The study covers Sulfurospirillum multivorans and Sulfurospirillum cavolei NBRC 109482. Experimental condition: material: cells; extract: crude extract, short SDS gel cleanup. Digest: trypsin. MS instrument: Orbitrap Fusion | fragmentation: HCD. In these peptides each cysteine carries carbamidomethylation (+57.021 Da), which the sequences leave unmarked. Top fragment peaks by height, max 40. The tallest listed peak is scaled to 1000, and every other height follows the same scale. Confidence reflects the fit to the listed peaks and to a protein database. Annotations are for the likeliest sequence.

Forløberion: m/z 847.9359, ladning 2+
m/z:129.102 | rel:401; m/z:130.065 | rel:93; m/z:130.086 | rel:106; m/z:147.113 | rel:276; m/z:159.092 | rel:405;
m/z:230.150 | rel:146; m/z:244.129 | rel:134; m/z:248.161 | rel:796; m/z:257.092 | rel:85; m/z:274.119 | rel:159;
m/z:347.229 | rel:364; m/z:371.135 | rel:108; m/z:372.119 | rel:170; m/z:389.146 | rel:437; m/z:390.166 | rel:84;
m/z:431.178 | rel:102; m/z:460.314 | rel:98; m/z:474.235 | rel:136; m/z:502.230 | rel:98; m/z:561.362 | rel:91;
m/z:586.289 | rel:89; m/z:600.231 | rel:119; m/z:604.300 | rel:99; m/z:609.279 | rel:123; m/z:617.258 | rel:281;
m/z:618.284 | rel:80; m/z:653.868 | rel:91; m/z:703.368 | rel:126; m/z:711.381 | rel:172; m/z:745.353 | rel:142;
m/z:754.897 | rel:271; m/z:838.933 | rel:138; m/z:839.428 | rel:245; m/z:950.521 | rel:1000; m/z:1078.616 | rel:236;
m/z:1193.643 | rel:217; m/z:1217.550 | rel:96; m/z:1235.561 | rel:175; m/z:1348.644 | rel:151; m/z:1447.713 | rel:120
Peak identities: 147.11 is y1 | 248.16 is y2 | 347.23 is y3 | 460.31 is y4 | 561.36 is y5 | 950.52 is y8 | 1078.62 is y9 | 1193.64 is y10 | 653.87 is y11++ | 711.38 is y12++ | 754.90 is y13++ | 274.12 is b2 | 389.15 is b3 | 502.23 is b4 | 617.26 is b5 | 745.35 is b6 | 1235.56 is b10 | 618.28 is b10++ | 1348.64 is b11 | 1447.71 is b12 | 129.10 is y1-H2O | 130.09 is y1-NH3 | 230.15 is y2-H2O | 371.14 is b3-H2O | 1217.55 is b10-H2O | 609.28 is b10-H2O++ | 474.24 is a4 | 838.93 is p-H2O++ | 839.43 is p-NH3++ | 244.13 is internal-DK | 390.17 is internal-PEY | 431.18 is internal-SDLD | 604.30 is internal-PEYTI | 703.37 is internal-PEYTIV | 159.09 is immonium W
Hits: {"WSDLDKPEYTIVTK": "very strong"}
Modified residues: none
Explained intensity: 93%
Bond coverage: 11 of 13
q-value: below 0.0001